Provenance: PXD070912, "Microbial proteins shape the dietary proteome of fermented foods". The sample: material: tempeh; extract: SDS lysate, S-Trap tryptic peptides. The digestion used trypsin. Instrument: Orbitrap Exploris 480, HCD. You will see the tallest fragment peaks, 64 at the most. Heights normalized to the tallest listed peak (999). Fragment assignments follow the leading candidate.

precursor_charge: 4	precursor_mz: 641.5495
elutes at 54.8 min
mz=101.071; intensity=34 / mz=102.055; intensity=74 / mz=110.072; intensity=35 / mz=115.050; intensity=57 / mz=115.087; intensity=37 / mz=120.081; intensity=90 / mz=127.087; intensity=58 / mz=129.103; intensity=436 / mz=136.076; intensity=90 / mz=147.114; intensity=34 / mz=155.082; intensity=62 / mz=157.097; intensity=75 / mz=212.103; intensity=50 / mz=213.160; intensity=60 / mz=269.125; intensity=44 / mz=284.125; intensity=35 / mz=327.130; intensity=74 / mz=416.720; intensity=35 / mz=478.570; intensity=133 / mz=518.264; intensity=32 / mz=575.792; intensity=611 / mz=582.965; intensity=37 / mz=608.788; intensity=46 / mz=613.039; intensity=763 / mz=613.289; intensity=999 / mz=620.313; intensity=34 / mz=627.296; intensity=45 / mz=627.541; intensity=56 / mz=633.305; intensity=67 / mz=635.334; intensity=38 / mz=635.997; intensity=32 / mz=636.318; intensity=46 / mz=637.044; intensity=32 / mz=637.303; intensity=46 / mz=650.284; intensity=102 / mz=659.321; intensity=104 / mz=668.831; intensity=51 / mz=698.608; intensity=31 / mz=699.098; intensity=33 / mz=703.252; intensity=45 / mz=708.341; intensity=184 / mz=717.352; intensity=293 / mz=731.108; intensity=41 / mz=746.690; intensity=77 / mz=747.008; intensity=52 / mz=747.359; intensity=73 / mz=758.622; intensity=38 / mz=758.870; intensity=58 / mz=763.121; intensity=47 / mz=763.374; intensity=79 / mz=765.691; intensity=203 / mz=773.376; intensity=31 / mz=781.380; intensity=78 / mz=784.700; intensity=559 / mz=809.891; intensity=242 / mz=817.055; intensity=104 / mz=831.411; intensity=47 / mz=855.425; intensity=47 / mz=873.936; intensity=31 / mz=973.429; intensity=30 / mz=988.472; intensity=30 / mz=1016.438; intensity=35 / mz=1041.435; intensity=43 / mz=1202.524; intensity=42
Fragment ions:
y9	831.411
y11(2+) +YR	575.792
y12(2+) +D	633.305
y13(2+) +A	668.831
y14(2+) +P	717.352
y14(3+)	478.570
y16(2+) +GA	781.380
y17(2+) +G	809.891
y18(2+) +K	873.936
y18(3+)	582.965
y21(2+) +GGD	988.472
y21(3+)	659.321
y22(3+) +F	708.341
y23(3+) +D	746.690
y24(3+) +G	765.691
y25(3+) +G	784.700
y26(3+) +P	817.055
y26(4+)	613.039
y27(4+) +G	627.296
b2 +GG	115.050
b3 +P	212.103
b4 +G	269.125
b13-H2O	1041.435
prec-H2O(4+)	637.044
internal GP-CO	127.087
internal GP	155.082
internal PAD	284.125
internal PGGD	327.130
imm. F	120.081
imm. Y	136.076
y26(4+) M+1	613.289
y27(4+) M+1	627.541
Peptide call: GGPGGDFGGDKGGAPADYRPSFGGPGGR, very strong
Molecular formula: C110H159N35O37 | Calculated mass: 2562.1636 Da | Error: +2.1 ppm | Explained intensity: 74% | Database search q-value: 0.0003